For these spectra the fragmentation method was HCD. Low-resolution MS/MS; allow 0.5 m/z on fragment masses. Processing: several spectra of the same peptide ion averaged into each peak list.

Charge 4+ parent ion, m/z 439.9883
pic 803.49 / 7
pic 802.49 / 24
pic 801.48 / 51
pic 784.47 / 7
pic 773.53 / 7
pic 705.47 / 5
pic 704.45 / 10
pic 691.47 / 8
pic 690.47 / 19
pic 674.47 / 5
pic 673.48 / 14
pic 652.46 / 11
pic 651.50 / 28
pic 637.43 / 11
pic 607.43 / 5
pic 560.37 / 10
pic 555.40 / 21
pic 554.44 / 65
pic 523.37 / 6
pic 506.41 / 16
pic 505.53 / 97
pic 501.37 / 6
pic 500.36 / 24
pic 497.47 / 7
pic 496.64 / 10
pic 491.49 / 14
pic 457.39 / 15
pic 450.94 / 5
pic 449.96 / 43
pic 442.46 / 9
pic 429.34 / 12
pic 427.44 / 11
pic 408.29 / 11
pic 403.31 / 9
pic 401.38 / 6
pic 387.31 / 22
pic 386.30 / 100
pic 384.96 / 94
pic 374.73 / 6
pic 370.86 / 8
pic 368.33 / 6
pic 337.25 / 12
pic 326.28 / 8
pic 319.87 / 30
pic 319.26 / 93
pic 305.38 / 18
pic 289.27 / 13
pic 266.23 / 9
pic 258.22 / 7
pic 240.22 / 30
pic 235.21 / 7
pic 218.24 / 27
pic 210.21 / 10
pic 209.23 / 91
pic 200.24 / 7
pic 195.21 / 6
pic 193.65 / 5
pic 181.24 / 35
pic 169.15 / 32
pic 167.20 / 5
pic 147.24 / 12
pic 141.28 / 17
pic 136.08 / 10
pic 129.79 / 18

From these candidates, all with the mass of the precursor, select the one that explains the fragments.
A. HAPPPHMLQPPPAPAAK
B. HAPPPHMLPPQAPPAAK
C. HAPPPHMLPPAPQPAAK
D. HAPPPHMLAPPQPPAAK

A, sequence HAPPPHMLQPPPAPAAK. The number of matched b and y ions is 20 for A, 14 for B, 12 for C and 12 for D.

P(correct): 99%
Fragment annotation: 386.30 [y4]; 505.53 [b9^2+]; 384.96 [b7^2+]; 319.26 [b6^2+]; 209.23 [b2]; 554.44 [y6]; 181.24 [a2]; 651.50 [y7]; 218.24 [y2]; 500.36 [b5]; 387.31 [y4 isotope]; 555.40 [y6 isotope]; 457.39 [y5]; 289.27 [y3]; 147.24 [y1]; 652.46 [y7 isotope]; 637.43 [b6]; 403.31 [b4]; 326.28 [y7^2+]; 200.24 [y2-H2O]; 368.33 [y4-H2O]; 501.37 [b5 isotope]; 374.73 [y8^2+]